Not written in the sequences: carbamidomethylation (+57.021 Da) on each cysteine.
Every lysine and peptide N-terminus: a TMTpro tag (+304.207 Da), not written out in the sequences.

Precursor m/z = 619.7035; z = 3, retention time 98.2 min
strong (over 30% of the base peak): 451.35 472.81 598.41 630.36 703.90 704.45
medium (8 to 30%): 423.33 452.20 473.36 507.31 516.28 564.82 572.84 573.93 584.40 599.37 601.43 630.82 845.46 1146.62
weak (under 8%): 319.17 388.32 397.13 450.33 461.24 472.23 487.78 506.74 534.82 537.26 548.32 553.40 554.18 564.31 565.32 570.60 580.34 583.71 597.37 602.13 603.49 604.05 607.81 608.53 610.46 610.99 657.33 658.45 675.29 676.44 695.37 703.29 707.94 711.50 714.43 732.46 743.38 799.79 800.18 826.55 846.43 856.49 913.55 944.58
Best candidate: ANIEIVSDLFK, secure
Mods: only the fixed ones
Explained intensity: 64%
Bond coverage: 8 of 10
From protein: Secreted protein (KY5_1000c, A0A291Q3D1)
Protein positions: 247-257
Species: Streptomyces formicae
Precursor neutral mass: 1856.089 Da
Ions assigned:
m/z 451.35: y1
m/z 598.41: y2
m/z 711.50: y3
m/z 826.55: y4
m/z 913.55: y5
m/z 603.49: b3
m/z 732.46: b4
m/z 845.46: b5
m/z 423.33: b5 2+
m/z 944.58: b6
m/z 472.81: b6 2+
m/z 516.28: b7 2+
m/z 1146.62: b8
m/z 630.36: b9 2+
m/z 703.90: b10 2+
m/z 714.43: b4-H2O
m/z 564.82: b8-H2O 2+
m/z 452.20: y1 M+1
m/z 599.37: y2 M+1
m/z 846.43: b5 M+1

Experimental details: The sample comes from Streptomyces formicae. Recorded for this sample: material: whole-cell biomass; medium: SFM agar; time: 5 days growth. The digestion used trypsin. Spectra were acquired by CID fragmentation; the instrument was Orbitrap Eclipse. Low-resolution MS/MS; allow 0.5 m/z on fragment masses.